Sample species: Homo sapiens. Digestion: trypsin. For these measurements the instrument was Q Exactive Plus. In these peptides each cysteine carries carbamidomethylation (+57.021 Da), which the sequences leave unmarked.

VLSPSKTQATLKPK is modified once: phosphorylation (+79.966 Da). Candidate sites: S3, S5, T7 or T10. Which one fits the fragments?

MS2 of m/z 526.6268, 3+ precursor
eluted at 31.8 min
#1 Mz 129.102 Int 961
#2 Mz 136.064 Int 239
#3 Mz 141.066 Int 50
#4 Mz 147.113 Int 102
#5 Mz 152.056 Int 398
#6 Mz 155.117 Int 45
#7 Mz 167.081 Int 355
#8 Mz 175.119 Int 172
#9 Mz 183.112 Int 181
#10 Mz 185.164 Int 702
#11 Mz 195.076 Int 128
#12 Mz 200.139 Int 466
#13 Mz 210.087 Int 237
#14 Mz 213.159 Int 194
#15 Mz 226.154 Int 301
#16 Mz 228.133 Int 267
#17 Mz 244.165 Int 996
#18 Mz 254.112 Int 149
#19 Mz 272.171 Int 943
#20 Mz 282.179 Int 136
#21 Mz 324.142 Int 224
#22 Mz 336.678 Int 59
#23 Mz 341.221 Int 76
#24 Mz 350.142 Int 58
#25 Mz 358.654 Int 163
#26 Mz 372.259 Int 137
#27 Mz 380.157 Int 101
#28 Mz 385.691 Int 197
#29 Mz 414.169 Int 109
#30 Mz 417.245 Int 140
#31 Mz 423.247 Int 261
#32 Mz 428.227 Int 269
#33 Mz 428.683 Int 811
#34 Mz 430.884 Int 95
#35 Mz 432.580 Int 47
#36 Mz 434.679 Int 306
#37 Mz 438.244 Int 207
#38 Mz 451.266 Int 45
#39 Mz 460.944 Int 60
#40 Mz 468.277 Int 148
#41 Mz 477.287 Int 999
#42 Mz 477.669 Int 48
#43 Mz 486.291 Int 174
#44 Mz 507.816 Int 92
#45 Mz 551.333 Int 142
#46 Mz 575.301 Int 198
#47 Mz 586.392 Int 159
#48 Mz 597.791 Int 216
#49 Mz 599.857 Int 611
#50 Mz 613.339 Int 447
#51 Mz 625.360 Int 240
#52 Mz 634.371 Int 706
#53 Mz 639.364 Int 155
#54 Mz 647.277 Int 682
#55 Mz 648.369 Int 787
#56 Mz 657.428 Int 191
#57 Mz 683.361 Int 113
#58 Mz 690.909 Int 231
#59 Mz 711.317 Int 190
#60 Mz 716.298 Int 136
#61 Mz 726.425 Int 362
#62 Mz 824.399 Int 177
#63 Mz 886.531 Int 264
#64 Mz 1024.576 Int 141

When tested against b(3) at 380.157, y(10)²⁺ at 551.333 and y(11)²⁺ at 599.857, the placement at S3 holds and the placement at S5 does not. On the basis of y(10)²⁺ at 551.333, y(11)²⁺ at 599.857 and y(8) at 886.531, the site that fits is S3, not T7. When tested against y(11)²⁺ at 599.857, y(6) at 657.428 and y(8) at 886.531, the placement at S3 holds and the placement at T10 does not. S3 bears the modification, and the peptide is VLS[+79.9663]PSKTQATLKPK.

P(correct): 0.99
Annotated peaks: 129.102 is y(1)-H2O; 147.113 is y(1); 185.164 is a(2); 213.159 is b(2); 226.154 is y(2)-H2O; 244.165 is y(2); 282.179 is b(3)-H3PO4; 372.259 is y(3); 380.157 is b(3); 507.816 is y(9)²⁺; 551.333 is y(10)²⁺; 586.392 is y(5); 599.857 is y(11)²⁺; 634.371 is y(12)-H3PO4²⁺; 657.428 is y(6); 683.361 is y(12)²⁺; 690.909 is y(13)-H3PO4²⁺; 886.531 is y(8)